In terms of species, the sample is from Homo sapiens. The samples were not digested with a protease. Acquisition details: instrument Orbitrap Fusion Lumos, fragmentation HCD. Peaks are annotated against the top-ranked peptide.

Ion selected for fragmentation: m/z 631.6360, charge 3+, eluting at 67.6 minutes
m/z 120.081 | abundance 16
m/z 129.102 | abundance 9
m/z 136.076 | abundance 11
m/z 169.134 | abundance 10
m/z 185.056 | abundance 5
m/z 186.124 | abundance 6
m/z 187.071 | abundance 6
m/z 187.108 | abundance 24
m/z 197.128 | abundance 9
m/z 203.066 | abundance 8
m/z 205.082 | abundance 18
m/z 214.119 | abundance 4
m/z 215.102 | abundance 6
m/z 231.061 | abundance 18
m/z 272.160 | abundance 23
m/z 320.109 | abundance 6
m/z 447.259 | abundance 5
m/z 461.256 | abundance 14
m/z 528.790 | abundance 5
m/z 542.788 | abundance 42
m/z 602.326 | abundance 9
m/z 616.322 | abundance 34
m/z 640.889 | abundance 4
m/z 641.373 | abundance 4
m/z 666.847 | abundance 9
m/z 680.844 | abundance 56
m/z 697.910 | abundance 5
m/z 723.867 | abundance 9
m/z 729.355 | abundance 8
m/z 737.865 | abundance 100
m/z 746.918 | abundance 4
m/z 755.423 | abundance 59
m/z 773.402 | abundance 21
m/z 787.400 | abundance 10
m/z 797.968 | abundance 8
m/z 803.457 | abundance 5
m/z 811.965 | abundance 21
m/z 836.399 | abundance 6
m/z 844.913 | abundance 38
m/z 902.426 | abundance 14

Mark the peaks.
205.082 (y(2)) | 320.109 (y(3)) | 461.256 (b(8) 2+) | 542.788 (b(9) 2+) | 616.322 (b(10) 2+) | 680.844 (b(11) 2+) | 737.865 (b(12) 2+) | 787.400 (b(13) 2+) | 844.913 (b(14) 2+) | 902.426 (b(15) 2+) | 187.071 (y(2)-H2O) | 729.355 (b(12)-NH3 2+) | 836.399 (b(14)-NH3 2+) | 186.124 (int NV-CO) | 187.108 (int VD-CO) | 203.066 (int DD-CO) | 214.119 (int NV) | 215.102 (int VD) | 231.061 (int DD) | 120.081 (imm F) | 136.076 (imm Y)

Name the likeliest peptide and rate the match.
RSRGFAFVYFENVDDA
Estimated confidence: 99%

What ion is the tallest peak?
You are looking at b(12) 2+ at m/z 737.865, which corresponds to the first 12 residues (RSRGFAFVYFEN), charge 2+.